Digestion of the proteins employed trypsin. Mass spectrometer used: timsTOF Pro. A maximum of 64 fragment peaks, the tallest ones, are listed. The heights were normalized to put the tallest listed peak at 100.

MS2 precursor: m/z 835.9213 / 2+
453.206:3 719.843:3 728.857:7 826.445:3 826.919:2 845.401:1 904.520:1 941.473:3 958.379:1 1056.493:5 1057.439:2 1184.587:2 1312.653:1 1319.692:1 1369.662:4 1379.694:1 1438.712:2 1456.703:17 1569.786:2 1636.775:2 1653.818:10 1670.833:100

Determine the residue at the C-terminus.
That is arginine (R).

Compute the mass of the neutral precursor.
(m/z − 1.00728) × 2 = 1669.828 Da.

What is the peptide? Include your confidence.
TLSGQKDDFLIYDR, probability 99%

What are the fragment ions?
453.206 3 y3
719.843 3 y12-H2O^2
728.857 7 y12^2
826.445 3 y6
826.919 2 precursor-H2O^2
845.401 1 b8
904.520 1 unassigned
941.473 3 y7
958.379 1 unassigned
1056.493 5 y8
1057.439 2 unassigned
1184.587 2 y9
1312.653 1 y10
1319.692 1 unassigned
1369.662 4 y11
1379.694 1 unassigned
1438.712 2 y12-H2O
1456.703 17 y12
1569.786 2 y13
1636.775 2 unassigned
1653.818 10 unassigned
1670.833 100 precursor

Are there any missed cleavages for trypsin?
After K6; 1 in total.

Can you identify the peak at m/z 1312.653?
For m/z 1312.653, the assignment is y10: the last 10 residues (QKDDFLIYDR), charge 1+.

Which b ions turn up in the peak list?
b8.